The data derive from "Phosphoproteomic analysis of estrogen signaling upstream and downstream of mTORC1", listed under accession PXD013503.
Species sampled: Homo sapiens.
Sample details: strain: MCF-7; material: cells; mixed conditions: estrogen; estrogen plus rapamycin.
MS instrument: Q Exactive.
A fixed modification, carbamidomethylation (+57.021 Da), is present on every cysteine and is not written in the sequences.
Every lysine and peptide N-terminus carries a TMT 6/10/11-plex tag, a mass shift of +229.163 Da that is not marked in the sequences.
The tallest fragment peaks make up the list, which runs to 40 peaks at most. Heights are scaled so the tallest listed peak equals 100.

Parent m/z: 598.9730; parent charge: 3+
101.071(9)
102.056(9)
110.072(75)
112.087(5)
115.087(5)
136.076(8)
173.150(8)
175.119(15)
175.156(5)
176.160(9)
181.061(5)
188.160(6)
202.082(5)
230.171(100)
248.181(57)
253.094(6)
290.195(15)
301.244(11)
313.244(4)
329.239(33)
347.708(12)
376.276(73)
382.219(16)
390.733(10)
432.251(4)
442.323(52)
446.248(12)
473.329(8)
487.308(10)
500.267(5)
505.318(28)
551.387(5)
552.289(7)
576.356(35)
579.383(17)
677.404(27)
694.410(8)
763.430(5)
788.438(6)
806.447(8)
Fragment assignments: tag ion at 230.17, imm. H at 110.07, y1 at 376.28, b2 at 442.32, y3 at 576.36, b1 at 329.24, y2 at 505.32, y4 at 677.40, b3 at 579.38, b5-H3PO4++ at 382.22, b3++ at 290.20, b4++ at 347.71, b6-H3PO4++ at 446.25, a1 at 301.24, y2-H2O at 487.31, imm. E at 102.06, imm. Q at 101.07, y5 at 806.45, b4 at 694.41, int. HD at 253.09, y5-H2O at 788.44, a3 at 551.39, b5-H3PO4 at 763.43
Match: VIHDS(+79.97)QETAEK - 99%
Formula: C68[13C]8H126N17[15N]2O28P; Theoretical neutral mass: 1793.8966 Da; Error: +0.3 ppm; Species: Homo sapiens; Neutral mass: 1793.897 Da; Order taken from the database: S5-Q6